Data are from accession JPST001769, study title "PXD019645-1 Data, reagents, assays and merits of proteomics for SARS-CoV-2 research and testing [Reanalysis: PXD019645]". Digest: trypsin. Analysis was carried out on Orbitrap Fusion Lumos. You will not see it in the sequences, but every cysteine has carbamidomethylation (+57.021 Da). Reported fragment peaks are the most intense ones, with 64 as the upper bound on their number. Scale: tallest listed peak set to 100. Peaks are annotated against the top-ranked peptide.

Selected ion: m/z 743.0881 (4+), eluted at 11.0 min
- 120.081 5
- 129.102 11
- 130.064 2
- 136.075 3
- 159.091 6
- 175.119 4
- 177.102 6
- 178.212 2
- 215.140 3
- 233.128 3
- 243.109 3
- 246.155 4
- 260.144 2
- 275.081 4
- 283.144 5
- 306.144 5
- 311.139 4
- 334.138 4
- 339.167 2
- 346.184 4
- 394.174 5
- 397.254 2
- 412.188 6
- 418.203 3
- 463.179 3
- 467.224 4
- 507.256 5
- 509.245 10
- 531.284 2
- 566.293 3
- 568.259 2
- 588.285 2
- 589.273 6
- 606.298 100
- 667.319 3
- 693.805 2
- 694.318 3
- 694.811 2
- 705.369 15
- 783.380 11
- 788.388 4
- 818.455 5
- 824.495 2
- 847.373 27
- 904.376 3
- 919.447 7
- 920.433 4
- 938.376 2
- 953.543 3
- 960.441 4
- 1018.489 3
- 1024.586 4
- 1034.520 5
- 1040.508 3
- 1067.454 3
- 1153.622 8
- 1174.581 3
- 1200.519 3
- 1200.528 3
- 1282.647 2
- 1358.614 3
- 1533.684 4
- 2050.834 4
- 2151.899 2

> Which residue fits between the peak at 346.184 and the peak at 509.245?
The spacing comes out at 163.061. That corresponds to tyrosine (Y), residue mass 163.063.

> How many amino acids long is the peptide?
Residue count: 24.

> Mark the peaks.
y1 +R	175.119
y3 +GN	346.184
y4 +Y	509.245
y5 +P	606.298
y6 +V	705.369
y7 +L	818.455
y9 +DT	1034.520
b2 +MK	260.144
b9	1040.508
b10 +C	1200.528
b11++ +W	693.805
b12 +F	1533.684
b13++ +C	847.373
b14++ +N	904.376
b16 +QD	2050.834
b17 +T	2151.899
y5-NH3	589.273
b17-H2O++	1067.454
TL internal	215.140
NQ internal	243.109
NC internal	275.081
PTHTMV internal	667.319
imm(F)	120.081
imm(Y)	136.075
imm(W)	159.091

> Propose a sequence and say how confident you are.
MKPTHTMVNCWFCNQDTLVPYGNR - 0.99